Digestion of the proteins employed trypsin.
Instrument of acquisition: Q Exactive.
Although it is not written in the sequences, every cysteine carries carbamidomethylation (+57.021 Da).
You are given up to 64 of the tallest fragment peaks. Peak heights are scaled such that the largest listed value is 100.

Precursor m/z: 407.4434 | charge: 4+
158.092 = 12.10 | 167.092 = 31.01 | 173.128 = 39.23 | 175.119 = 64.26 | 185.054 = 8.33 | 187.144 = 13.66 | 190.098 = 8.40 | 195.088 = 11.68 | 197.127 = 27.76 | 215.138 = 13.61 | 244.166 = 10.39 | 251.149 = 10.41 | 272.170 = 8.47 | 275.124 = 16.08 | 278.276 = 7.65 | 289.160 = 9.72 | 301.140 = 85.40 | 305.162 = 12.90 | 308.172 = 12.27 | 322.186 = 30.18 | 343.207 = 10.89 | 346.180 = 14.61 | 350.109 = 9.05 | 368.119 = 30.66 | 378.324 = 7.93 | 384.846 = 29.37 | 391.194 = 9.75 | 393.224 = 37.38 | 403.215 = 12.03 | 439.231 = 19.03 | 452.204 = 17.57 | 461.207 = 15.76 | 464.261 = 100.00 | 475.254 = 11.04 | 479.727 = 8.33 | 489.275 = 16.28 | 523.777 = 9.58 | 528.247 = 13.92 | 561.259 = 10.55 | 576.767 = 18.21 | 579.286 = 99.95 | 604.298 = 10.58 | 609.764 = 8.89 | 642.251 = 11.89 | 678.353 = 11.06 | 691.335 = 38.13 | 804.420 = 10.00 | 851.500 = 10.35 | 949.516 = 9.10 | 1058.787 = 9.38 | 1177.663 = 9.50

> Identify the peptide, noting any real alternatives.
DDHHHLGHVDAAFR
How sure: 0.99

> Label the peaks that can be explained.
y1+ at 175.119, y2+ at 322.186, y3+ at 393.224, y4+ at 464.261, y5+ at 579.286, y6+ at 678.353, b3+ at 368.119, y1-NH3+ at 158.092, y2-NH3+ at 305.162, b3-H2O+ at 350.109, int. HLG at 308.172